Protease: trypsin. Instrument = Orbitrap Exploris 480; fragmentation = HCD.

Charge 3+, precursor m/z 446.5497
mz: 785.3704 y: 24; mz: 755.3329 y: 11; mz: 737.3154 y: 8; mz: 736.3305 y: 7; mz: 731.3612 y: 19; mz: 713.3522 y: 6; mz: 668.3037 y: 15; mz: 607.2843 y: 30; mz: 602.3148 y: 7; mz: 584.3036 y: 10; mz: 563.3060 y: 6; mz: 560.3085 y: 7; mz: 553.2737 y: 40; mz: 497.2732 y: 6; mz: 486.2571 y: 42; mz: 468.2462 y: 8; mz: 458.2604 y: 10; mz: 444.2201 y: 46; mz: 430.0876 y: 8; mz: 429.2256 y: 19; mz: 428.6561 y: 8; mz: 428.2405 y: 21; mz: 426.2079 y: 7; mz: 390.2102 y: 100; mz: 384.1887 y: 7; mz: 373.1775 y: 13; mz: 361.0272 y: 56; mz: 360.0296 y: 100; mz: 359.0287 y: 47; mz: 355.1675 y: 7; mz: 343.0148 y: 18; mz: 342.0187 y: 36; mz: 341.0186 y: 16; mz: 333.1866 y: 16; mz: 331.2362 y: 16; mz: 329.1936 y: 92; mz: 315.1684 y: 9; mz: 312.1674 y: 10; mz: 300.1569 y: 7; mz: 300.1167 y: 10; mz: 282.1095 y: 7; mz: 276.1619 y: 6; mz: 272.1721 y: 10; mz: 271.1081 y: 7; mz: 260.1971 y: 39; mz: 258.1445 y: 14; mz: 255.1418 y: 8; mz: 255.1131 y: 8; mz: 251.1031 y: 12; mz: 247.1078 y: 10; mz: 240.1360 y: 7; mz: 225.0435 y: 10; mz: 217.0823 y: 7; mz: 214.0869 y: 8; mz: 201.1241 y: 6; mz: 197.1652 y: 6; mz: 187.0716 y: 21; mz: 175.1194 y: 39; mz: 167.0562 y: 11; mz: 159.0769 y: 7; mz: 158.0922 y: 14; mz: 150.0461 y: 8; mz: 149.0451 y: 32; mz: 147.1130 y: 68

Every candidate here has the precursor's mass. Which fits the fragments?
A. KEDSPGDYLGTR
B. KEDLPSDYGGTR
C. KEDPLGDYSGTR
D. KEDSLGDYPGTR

Option B.

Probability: 0.99
Labelled peaks: y1-NH3+ (158.0922) | y1+ (175.1194) | b2-H2O+ (240.1360) | b2+ (258.1445) | y3+ (333.1866) | b3+ (373.1775) | y4+ (390.2102) | a4+ (458.2604) | b4-H2O+ (468.2462) | b4+ (486.2571) | y5+ (553.2737) | y6+ (668.3037) | y7-H2O+ (737.3154) | y7+ (755.3329) | b7+ (785.3704)